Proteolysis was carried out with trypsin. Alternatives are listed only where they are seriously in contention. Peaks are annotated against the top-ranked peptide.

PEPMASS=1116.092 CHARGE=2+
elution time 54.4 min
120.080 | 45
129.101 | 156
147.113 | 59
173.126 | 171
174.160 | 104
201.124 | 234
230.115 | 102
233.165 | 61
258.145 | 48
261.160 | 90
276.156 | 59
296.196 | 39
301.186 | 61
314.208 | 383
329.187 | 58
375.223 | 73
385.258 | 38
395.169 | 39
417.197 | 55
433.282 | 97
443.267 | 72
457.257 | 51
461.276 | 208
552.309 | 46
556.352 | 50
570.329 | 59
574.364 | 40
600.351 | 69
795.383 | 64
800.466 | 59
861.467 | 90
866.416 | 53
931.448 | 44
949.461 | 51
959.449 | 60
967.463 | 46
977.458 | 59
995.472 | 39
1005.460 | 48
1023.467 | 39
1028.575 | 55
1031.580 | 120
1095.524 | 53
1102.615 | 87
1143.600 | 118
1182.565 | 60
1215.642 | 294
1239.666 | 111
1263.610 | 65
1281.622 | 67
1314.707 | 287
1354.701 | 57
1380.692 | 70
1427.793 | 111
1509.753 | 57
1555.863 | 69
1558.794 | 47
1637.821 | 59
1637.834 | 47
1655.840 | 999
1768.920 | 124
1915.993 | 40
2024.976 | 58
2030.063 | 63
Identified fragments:
  120.080 Imm-F
  129.101 y1-18
  147.113 y1
  258.145 y2-18
  276.156 y2
  375.223 y3
  861.467 y8
  1031.580 y10
  1102.615 y11
  1239.666 y12
  1354.701 y13
  1558.794 y15
  1637.834 y16-18
  1655.840 y16
  1768.920 y17
  1915.993 y18
Proposed peptide: TTLFIPGFDHAGIATQSVVEK
How sure: 0.99
Not ruled out: none
Formula: C102H159N25O31 | Explained intensity: 34% | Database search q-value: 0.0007 | Precursor neutral mass: 2230.169 Da | Order not fixed by the main ion series: T1-L3, G7-F8, G12-I13, A14-V18